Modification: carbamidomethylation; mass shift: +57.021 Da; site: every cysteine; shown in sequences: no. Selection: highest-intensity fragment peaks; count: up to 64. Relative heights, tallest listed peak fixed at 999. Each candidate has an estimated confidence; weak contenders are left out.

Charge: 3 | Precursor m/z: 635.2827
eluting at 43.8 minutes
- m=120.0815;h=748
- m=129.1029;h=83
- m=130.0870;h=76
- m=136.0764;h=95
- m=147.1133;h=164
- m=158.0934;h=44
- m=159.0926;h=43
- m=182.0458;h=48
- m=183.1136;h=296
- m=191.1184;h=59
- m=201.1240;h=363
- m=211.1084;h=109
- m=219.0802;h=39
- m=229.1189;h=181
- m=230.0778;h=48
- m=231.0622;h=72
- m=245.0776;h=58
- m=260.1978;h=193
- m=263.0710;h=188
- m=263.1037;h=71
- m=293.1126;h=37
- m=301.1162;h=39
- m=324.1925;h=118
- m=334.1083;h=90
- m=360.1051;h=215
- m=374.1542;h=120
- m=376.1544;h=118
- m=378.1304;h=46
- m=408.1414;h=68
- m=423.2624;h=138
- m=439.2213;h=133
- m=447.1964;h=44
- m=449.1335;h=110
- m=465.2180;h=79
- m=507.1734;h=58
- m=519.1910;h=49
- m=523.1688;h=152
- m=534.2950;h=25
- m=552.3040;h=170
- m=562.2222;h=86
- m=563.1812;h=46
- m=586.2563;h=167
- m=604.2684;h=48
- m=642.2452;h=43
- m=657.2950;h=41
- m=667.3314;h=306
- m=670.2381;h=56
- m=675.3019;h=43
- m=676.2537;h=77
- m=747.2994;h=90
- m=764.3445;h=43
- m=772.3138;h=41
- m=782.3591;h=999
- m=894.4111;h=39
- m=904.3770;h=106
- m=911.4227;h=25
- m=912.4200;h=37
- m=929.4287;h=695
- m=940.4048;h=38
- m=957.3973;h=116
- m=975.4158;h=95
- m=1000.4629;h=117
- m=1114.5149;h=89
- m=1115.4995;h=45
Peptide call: EVLDM(+15.99)ADNAFDDEYLK
Confidence in the match: almost certain, 99%
Modified residues: oxidation on M5 | Elemental formula: C82H122N18O32S | Calculated monoisotopic mass: 1902.8193 Da | Share of listed intensity explained: 85% | Residues the ladder does not order: E1-V2, L3-M5
Peak assignments:
Imm-F: 120.0815
y1-H2O: 129.1029
y1-NH3: 130.0870
Imm-Y: 136.0764
y1: 147.1133
a2: 201.1240
b2-H2O: 211.1084
M(+15.99)A internal: 219.0802
b2: 229.1189
DN internal: 230.0778
DD internal: 231.0622
DE internal: 245.0776
y2: 260.1978
DM(+15.99) internal: 263.0710
FD internal: 263.1037
EY internal: 293.1126
ADN internal: 301.1162
b3-H2O: 324.1925
DM(+15.99)A internal: 334.1083
DDE internal: 360.1051
LDM(+15.99) internal: 376.1544
FDD internal: 378.1304
DEY internal: 408.1414
y3: 423.2624
b4-H2O: 439.2213
DM(+15.99)AD internal: 449.1335
y7++: 465.2180
FDDE internal: 507.1734
DDEY internal: 523.1688
y4-H2O: 534.2950
y4: 552.3040
b5-H2O: 586.2563
b5: 604.2684
b6-H2O: 657.2950
y5: 667.3314
b6: 675.3019
y6-H2O: 764.3445
b7-H2O: 772.3138
y6: 782.3591
b8: 904.3770
y7-H2O: 911.4227
y7: 929.4287
b9-H2O: 957.3973
b9: 975.4158
y8: 1000.4629
y9: 1114.5149

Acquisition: The specimen is from Homo sapiens. Method used for fragmentation: HCD.